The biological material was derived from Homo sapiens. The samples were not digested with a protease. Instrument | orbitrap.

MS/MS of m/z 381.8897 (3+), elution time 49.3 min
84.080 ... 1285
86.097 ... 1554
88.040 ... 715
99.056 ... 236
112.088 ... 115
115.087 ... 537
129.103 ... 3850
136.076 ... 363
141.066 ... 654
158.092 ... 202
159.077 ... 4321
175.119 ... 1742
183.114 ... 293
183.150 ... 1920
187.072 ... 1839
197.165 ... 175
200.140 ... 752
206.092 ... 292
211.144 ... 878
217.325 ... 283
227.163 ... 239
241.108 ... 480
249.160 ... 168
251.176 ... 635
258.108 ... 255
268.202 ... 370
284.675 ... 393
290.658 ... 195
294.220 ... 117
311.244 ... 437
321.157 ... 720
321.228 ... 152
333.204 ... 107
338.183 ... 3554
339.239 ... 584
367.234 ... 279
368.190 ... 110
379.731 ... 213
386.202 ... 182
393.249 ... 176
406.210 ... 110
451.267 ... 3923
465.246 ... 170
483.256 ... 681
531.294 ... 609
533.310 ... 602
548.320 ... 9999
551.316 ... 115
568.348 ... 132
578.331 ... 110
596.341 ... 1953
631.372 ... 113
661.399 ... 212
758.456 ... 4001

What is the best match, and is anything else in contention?
DAAKPLPIYR, 0.99

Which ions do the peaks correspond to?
{"84.080": "immonium K-17", "86.097": "immonium L/I", "88.040": "a1", "112.088": "immonium R-17", "136.076": "immonium Y", "158.092": "y1-17", "159.077": "a2", "175.119": "y1", "183.150": "int PL-28", "187.072": "b2", "200.140": "int AK", "211.144": "int PL", "258.108": "b3", "321.157": "y2-17", "338.183": "y2", "339.239": "int KPL", "368.190": "b4-18", "379.731": "y6^2+", "386.202": "b4", "451.267": "y3", "465.246": "b5-18", "483.256": "b5", "531.294": "y4-17", "548.320": "y4", "568.348": "a6", "578.331": "b6-18", "596.341": "b6", "661.399": "y5", "758.456": "y6"}

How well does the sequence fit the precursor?
Against the calculated m/z of 381.8889, the error is +2.2 ppm.

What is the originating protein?
Enhancer of polycomb homolog 2 (EPC2, Q52LR7), residues 12 to 21.

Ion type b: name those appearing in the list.
b2, b3, b4, b5 and b6.

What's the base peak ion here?
The ion observed at m/z 548.320 is y4. It represents the last 4 residues (PIYR), charge 1+.